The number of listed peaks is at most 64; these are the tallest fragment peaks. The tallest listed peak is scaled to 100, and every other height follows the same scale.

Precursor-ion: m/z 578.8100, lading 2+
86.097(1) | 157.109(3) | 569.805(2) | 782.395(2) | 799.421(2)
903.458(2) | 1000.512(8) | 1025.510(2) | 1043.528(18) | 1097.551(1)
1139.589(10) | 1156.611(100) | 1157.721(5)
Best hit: RPPYERPEL [90%]
PTMs: none; Molecular formula: C52H81N15O15; Calculated mass: 1155.6037 Da; Precursor mass error: +1.5 ppm; Backbone bonds with an ion: 4 of 8; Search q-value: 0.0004; Organism: Homo sapiens; Measured neutral mass: 1155.605 Da
Fragment assignments: precursor 1156.611; y8 1000.512; precursor-H2O^2+ 569.805; b6 799.421; b8 1025.510; b6-NH3 782.395; y7 903.458; imm L/I 86.097

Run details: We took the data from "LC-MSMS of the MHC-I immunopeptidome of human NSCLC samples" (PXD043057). Sample from Homo sapiens. Sample conditions: material: lung tumor tissue; clinical group: non-small cell lung carcinoma; extract: MHC class I immunoprecipitation (W6/32), eluted peptides. Which protease was used? None; the peptides were measured undigested. Mass spectrometer: orbitrap.